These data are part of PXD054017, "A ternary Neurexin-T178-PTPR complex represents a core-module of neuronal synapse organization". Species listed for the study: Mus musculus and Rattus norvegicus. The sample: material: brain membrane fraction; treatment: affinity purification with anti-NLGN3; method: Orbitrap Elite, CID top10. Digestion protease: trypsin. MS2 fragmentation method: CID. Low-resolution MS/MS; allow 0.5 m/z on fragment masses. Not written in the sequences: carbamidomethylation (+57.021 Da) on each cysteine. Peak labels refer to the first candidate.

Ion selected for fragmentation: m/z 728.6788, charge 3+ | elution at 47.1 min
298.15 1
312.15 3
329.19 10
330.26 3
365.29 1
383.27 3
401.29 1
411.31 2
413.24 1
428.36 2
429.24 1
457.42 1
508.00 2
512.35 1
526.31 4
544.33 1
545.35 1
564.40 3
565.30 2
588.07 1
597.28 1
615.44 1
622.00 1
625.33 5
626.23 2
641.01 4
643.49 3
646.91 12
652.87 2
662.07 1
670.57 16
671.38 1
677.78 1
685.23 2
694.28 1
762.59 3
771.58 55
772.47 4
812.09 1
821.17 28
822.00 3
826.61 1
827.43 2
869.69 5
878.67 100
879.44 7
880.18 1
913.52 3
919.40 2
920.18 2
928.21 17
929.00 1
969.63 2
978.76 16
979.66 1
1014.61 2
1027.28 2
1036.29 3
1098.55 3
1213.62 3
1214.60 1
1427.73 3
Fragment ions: 329.19 [y3], 913.52 [y8], 564.40 [y10++], 670.57 [y12++], 771.58 [y14++], 821.17 [y15++], 878.67 [y16++], 928.21 [y17++], 978.76 [y18++], 1036.29 [y19++], 643.49 [b6], 762.59 [y14-H2O++], 646.91 [y18-H2O+++], 1027.28 [y19-H2O++], 526.31 [b5-H2O], 625.33 [b6-H2O], 626.23 [b6-H2O iso1]
Call: LDTVDVDSPDLTSTCHVPGR, 99%
Modifications: only the fixed ones
Elemental formula: C90H146N26O35S
Calculated monoisotopic mass: 2183.0165 Da
Mass error: -0.9 ppm
Share of listed intensity explained: 76%
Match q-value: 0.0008
From protein: E3 ubiquitin-protein ligase TRIM21 (Trim21, D4ACF2)
Location: 272-291
Protein's organism: Rattus norvegicus
Neutral mass: 2183.015 Da
Order not shown by the fragments: D7-S8, P9-D10, L11-T12, S13-V17, P18-R20